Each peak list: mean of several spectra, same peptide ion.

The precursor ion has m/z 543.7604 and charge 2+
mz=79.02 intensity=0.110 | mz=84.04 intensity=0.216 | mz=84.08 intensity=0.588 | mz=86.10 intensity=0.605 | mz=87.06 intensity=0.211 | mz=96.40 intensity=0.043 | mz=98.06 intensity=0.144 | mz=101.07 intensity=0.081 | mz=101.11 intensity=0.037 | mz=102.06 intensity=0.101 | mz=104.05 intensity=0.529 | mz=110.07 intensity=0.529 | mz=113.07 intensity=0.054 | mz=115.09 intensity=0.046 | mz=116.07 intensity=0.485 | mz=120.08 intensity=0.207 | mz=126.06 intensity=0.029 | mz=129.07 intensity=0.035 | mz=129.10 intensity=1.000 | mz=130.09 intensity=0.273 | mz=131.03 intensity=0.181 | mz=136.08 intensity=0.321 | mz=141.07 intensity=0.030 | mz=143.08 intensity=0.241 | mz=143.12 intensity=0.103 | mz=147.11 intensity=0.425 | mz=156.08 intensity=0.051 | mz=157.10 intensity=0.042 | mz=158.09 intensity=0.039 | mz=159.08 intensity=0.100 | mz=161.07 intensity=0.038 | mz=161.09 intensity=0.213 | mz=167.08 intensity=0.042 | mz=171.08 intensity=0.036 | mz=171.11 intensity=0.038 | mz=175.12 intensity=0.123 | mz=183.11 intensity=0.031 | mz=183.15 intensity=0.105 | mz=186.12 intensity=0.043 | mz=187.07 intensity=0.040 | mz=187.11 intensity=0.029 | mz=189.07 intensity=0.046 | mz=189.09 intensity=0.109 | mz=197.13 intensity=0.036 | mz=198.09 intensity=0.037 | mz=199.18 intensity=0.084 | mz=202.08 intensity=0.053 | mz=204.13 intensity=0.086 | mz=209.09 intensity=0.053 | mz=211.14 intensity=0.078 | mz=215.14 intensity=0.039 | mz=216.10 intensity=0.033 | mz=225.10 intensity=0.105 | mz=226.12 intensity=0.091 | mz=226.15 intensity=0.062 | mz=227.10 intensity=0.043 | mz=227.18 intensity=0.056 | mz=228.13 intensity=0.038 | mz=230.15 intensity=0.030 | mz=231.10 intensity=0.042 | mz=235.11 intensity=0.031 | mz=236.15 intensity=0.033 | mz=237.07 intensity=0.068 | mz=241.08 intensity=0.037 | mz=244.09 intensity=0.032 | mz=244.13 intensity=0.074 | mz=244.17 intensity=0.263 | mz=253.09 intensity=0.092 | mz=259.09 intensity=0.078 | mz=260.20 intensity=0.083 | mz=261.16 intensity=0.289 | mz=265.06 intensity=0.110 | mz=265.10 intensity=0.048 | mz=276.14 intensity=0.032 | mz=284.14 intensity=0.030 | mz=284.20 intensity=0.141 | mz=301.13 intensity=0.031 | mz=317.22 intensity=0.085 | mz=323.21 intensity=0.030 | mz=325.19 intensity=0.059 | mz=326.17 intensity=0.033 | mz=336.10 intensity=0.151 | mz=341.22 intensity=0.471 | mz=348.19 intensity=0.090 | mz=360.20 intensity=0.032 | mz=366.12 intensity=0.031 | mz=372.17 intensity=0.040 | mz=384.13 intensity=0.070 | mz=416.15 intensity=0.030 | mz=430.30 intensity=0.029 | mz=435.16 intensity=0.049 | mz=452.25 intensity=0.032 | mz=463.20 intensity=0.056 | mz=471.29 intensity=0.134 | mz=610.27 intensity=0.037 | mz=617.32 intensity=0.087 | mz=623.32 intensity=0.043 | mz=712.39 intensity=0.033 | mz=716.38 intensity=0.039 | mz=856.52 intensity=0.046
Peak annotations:
147.11	y1
244.17	y2
341.22	y3
712.39	y6
189.07	b2
129.10	y1-H2O
130.09	y1-NH3
226.15	y2-H2O
323.21	y3-H2O
452.25	y4-H2O
348.19	y6-NH3++
161.07	a2
244.09	internal GN[Deamidated]A
84.04	immonium E-H2O
84.08	immonium K-NH3
86.10	immonium L/I
101.11	immonium K
102.06	immonium E
104.05	immonium M
Plausible peptides:
1) MGN[Deamidated]AEIEPPK, probability 99%
PTMs: deamidation on N3 | Calculated mass: 1085.5063 Da | Protein match: Anaerobic ribonucleoside-triphosphate reductase (nrdD, P28903) | Location: 190-199 | Residues the ladder does not order: M1-G2, N3-A4, E5-E7

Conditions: organism=Escherichia coli. For these spectra the fragmentation method was HCD.